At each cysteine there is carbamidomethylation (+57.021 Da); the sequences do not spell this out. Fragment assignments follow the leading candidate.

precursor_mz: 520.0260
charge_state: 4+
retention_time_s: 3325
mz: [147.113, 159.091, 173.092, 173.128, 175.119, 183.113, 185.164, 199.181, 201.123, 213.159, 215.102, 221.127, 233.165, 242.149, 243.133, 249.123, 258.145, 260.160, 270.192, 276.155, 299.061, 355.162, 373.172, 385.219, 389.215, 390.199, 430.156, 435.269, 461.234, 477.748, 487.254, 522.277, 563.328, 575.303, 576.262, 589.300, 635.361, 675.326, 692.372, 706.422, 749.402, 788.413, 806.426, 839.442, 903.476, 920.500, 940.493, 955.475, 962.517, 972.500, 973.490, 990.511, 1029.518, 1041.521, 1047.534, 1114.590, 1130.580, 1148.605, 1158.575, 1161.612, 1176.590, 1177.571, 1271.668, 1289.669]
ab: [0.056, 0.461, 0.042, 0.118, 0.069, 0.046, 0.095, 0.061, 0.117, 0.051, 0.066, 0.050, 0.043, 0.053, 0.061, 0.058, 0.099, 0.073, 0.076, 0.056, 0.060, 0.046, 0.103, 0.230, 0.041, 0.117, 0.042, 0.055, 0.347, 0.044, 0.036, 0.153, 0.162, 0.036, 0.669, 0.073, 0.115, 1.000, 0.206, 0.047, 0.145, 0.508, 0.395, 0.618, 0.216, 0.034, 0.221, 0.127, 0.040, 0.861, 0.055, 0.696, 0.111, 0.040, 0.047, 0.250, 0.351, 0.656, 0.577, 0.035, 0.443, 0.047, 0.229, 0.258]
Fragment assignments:
y_1	147.113
imm. W	159.091
int. IV-CO	185.164
int. IV	213.159
int. VD	215.102
y_2-H2O	258.145
b_2	270.192
y_2	276.155
y_3-NH3	373.172
b_3	385.219
y_3	390.199
int. DANE	430.156
y_4	461.234
b_4	522.277
y_5	576.262
b_5	635.361
y_6	675.326
b_6	749.402
y_7	788.413
b_7	806.426
b_8	903.476
a_9	962.517
b_9-H2O	972.500
b_9-NH3	973.490
b_9	990.511
b_10-H2O	1158.575
b_10	1176.590
y_11	1271.668
b_11	1289.669
Sequence: RLN(deam)HINGPSWLIVDANEK (prob. 0.98)
Mods: deamidation on N3
Formula: C92H145N27O28
Calculated monoisotopic mass: 2076.0752 Da
Cleavages seen: 16 of 17
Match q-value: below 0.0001
Protein match: Amine oxidase domain-containing protein (SMACR_02507, A0A8S8ZV60)
Protein positions: 23-40
Organism: Sordaria macrospora
Observed mass: 2076.075 Da
Residues whose order the peaks leave open: R1-L2

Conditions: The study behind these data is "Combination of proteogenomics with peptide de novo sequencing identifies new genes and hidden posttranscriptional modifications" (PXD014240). The sample comes from Sordaria macrospora. Recorded for this sample: strain: R19027 (wild type); genotype: wild type; genome: PRJNA391581; material: mycelium; time: 7 days; medium: BMM liquid medium; method: trypsin digestion, pH 8. Digest: trypsin.